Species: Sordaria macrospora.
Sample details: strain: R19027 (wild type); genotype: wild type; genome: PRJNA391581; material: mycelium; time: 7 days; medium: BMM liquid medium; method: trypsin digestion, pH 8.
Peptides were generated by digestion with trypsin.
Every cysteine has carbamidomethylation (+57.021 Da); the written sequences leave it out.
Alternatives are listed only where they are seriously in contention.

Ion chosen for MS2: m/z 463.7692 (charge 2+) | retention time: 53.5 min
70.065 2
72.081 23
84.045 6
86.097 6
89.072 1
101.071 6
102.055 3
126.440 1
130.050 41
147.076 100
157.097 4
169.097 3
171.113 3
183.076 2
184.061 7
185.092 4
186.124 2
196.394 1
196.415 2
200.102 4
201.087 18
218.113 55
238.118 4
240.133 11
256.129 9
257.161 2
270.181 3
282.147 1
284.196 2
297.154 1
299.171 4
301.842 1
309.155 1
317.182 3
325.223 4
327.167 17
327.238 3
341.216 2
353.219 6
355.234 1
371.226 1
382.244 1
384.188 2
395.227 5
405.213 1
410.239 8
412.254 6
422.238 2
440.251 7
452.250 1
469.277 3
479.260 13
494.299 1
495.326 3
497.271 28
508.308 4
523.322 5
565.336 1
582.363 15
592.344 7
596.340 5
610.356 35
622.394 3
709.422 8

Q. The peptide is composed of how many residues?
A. Residues: 10.

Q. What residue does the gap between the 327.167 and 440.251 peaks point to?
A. That is a gap of 113.084, so it matches leucine or isoleucine (L/I) (residue mass 113.084).

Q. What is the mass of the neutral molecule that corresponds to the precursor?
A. That works out to 925.524 Da: (m/z − 1.00728) × 2.

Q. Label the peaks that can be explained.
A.
| m/z | ion |
|---|---|
| 147.076 | y(1) |
| 218.113 | y(2) |
| 317.182 | y(3) |
| 185.092 | b(2) |
| 256.129 | b(3) |
| 327.167 | b(4) |
| 440.251 | b(5) |
| 497.271 | b(6) |
| 610.356 | b(7) |
| 709.422 | b(8) |
| 130.050 | y(1)-NH3 |
| 200.102 | y(2)-H2O |
| 201.087 | y(2)-NH3 |
| 299.171 | y(3)-H2O |
| 412.254 | y(4)-H2O |
| 238.118 | b(3)-H2O |
| 309.155 | b(4)-H2O |
| 422.238 | b(5)-H2O |
| 479.260 | b(6)-H2O |
| 592.344 | b(7)-H2O |
| 157.097 | a(2) |
| 469.277 | a(6) |
| 582.363 | a(7) |
| 169.097 | internal-PA |
| 171.113 | internal-LG |
| 240.133 | internal-PAA |
| 270.181 | internal-GIV |
| 284.196 | internal-LGI |
| 341.216 | internal-GIVA |
| 353.219 | internal-PAAL |
| 355.234 | internal-ALGI |
| 410.239 | internal-PAALG |
| 523.322 | internal-PAALGI |
| 70.065 | P immonium |
| 72.081 | V immonium |
| 84.045 | Q-NH3 immonium |
| 86.097 | L/I immonium |
| 101.071 | Q immonium |

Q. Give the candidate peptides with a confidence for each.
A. SPAALGIVAQ
Est. probability: 0.99